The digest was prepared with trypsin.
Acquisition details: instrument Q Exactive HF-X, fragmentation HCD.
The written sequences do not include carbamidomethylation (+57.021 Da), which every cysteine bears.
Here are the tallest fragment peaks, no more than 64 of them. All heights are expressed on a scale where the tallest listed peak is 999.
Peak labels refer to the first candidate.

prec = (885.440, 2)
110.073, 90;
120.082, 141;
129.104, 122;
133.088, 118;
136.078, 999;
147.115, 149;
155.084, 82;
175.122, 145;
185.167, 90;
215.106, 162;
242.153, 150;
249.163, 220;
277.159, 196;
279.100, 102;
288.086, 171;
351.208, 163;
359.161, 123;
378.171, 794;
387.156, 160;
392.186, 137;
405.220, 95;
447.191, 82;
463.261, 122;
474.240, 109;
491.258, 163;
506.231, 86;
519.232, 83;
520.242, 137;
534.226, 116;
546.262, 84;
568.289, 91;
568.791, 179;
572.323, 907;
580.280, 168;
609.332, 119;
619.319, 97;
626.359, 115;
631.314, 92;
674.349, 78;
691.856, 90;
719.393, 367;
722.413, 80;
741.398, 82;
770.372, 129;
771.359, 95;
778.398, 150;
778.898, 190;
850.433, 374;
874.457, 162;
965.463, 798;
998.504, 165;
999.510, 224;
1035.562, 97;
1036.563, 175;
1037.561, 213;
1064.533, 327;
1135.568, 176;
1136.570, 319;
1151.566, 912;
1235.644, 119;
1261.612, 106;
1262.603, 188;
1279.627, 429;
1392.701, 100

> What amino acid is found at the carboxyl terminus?
Arginine (R)

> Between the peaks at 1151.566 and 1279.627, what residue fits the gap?
Gap of 128.061 observed, consistent with residue mass 128.059 for glutamine (Q).

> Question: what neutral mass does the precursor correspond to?
First m/z − 1.00728, then × 2: 1768.865 Da.

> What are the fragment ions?
* 175.122 = y1 +R
* 572.323 = y5
* 719.393 = y6 +F
* 850.433 = y7 +M
* 965.463 = y8 +D
* 1064.533 = y9 +V
* 1151.566 = y10 +S
* 1279.627 = y11 +Q
* 1392.701 = y12 +L
* 778.398 = y13^2 +Y
* 215.106 = b2 +VD
* 378.171 = b3 +Y
* 491.258 = b4 +L
* 619.319 = b5 +Q
* 1261.612 = y11-18
* 1262.603 = y11-17
* 631.314 = y11-18^2
* 463.261 = a4
* 242.153 = int. LQ
* 249.163 = int. YL-28
* 277.159 = int. YL
* 279.100 = int. DY
* 392.186 = int. DYL
* 405.220 = int. YLQ
* 474.240 = int. FPQT
* 120.082 = F immonium
* 136.078 = Y immonium
* 778.898 = y13^2 isotope

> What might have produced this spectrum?
VDYLQSVDMFPQTAR
Probability correct: 0.99
Runners-up: -

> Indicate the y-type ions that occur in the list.
y1, y5, y6, y7, y8, y9, y10, y11, y12 and y13.